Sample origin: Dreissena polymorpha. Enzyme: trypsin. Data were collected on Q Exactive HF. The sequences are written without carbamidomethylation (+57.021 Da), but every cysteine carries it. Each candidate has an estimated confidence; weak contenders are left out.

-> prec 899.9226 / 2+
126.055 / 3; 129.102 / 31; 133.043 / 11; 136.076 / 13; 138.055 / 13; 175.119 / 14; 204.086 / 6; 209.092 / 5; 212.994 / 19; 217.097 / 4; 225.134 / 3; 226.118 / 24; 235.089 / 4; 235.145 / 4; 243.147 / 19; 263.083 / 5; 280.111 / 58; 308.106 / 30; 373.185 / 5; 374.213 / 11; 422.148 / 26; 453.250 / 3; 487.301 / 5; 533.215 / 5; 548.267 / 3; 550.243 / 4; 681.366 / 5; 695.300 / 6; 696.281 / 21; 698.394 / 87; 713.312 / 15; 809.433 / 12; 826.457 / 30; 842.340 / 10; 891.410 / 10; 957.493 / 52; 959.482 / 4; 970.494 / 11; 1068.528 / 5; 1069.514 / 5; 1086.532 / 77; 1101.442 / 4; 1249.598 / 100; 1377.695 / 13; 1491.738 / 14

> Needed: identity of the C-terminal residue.
Residue: arginine (R).

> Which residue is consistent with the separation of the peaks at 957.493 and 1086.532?
Measured gap 129.039 versus residue mass 129.043: a match to glutamate (E).

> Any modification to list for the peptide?
No, none to report.

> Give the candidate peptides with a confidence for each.
CFNKYEMQPNLQAR (confident)

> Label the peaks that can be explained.
133.043: a1 | 136.076: Y immonium | 175.119: y1 | 226.118: int QP | 243.147: int NK | 280.111: a2 | 308.106: b2 | 374.213: y3 | 422.148: b3 | 487.301: y4 | 533.215: b4-NH3 | 550.243: b4 | 681.366: y6-NH3 | 695.300: b5-H2O | 696.281: b5-NH3 | 698.394: y6 | 713.312: b5 | 809.433: y7-NH3 | 826.457: y7 | 842.340: b6 | 891.410: precursor-NH3^2 | 957.493: y8 | 1068.528: y9-H2O | 1069.514: y9-NH3 | 1086.532: y9 | 1101.442: b8 | 1249.598: y10 | 1377.695: y11 | 1491.738: y12

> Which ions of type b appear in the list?
b2, b3, b4, b5, b6 and b8.